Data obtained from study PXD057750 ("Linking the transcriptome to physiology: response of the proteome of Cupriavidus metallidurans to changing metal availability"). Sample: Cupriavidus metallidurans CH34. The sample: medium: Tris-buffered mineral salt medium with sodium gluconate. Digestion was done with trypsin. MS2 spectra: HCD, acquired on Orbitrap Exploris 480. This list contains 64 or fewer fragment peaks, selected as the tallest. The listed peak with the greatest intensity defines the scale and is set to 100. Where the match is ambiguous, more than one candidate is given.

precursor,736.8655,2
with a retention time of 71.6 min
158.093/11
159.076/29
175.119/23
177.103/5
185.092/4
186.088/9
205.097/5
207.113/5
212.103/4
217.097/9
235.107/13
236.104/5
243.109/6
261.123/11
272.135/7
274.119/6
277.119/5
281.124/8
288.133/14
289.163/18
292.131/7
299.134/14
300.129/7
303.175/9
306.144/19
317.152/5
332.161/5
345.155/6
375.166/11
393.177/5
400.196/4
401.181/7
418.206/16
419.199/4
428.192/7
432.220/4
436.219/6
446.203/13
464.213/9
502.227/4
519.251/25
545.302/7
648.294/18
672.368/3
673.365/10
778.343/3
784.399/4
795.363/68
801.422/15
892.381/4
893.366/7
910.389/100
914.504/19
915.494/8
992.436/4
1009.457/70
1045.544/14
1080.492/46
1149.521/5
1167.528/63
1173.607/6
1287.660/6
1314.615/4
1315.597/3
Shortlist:
- NANQMLQQLEQR (0.99)
Modifications: none
Precursor mass error: -2.5 ppm
Matched intensity: 19%
Cleavages seen: 10 of 11
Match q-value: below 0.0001
Measured neutral mass: 1471.716 Da
Ions assigned:
- 158.09: a2+
- 175.12: y1+
- 186.09: b2+
- 272.14: a3+
- 300.13: b3+
- 303.18: y2+
- 400.20: a4+
- 428.19: b4+
- 432.22: y3+
- 545.30: y4+
- 673.37: y5+
- 784.40: y6-NH3+
- 801.42: y6+
- 914.50: y7+
- 1045.54: y8+
- 1173.61: y9+
- 1287.66: y10+
Likely co-fragmented peptide: TGFSAVDFETENR [z=2] - b2+ 159.08, y2+ 289.16, b3+ 306.14, b4+ 393.18, y3+ 418.21, b5+ 464.21, y4+ 519.25, y5+ 648.29, y6+ 795.36, y7+ 910.39, y8+ 1009.46, y9+ 1080.49, y10+ 1167.53